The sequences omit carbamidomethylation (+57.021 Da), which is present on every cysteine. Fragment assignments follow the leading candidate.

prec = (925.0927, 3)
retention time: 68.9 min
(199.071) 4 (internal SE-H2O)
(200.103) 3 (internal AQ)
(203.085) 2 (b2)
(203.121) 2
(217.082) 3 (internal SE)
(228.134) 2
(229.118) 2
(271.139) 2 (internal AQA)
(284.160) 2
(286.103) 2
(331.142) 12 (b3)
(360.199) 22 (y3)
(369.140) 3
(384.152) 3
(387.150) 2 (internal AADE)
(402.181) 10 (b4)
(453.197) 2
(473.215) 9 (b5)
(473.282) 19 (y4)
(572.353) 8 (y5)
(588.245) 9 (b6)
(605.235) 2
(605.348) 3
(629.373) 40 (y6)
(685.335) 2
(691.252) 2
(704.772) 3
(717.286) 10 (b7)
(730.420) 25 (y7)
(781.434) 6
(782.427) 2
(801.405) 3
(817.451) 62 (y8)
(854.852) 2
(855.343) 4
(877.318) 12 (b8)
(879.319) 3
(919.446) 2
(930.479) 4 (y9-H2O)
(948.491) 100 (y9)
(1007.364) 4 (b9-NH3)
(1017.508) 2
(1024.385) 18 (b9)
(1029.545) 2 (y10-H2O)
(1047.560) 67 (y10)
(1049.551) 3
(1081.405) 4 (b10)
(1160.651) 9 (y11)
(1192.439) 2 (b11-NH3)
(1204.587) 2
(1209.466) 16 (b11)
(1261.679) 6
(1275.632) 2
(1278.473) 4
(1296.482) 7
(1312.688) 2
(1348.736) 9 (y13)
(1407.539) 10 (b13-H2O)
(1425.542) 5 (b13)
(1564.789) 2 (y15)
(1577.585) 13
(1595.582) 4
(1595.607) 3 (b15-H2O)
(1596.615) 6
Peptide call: MAQAADECFGQSESTLVMSTGVIGQR
Match probability: 99%
Elemental formula: C113H185N33O42S3; Calculated mass: 2772.2517 Da; Matched intensity: 83%; Bonds covered: 20 of 25; Species: Sordaria macrospora; Stretches of unproven order: M1-A2, S12-E13, S14-T15, G24-R26

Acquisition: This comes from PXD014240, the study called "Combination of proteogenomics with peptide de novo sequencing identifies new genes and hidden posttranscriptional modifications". Taxonomy: Sordaria macrospora. Sample conditions: strain: R19027 (wild type); genotype: wild type; genome: PRJNA391581; material: mycelium; time: 7 days; medium: BMM liquid medium; method: trypsin digestion, pH 8. The digest was prepared with trypsin.